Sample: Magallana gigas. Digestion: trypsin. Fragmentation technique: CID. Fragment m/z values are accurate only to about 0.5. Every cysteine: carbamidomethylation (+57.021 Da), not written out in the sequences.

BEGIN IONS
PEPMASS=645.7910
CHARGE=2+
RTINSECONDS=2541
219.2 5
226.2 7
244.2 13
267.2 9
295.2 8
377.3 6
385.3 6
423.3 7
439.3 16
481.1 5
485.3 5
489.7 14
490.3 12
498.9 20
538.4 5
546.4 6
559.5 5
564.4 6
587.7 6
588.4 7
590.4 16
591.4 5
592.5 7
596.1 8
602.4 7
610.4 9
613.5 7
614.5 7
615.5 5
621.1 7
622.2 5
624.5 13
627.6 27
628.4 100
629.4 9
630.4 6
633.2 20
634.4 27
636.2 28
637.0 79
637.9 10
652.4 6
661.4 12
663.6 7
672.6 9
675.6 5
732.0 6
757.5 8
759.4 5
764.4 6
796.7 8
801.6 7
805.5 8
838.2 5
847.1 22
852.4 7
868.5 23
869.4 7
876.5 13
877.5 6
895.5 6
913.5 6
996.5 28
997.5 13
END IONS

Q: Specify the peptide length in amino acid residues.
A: A total of 10 residues.

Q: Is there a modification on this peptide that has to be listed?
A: No modification to report.

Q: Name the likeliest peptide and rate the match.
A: YMQSENVYTR
Conf.: 0.98

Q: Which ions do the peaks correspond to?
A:
  267.2 a2
  295.2 b2
  423.3 b3
  439.3 y3
  498.9 y8^2+
  538.4 y4
  564.4 y9^2+
  634.4 y5-H2O
  637.0 parent-H2O^2+
  652.4 y5
  764.4 y6-NH3
  852.4 b7
  868.5 y7
  869.4 y7 M+1
  996.5 y8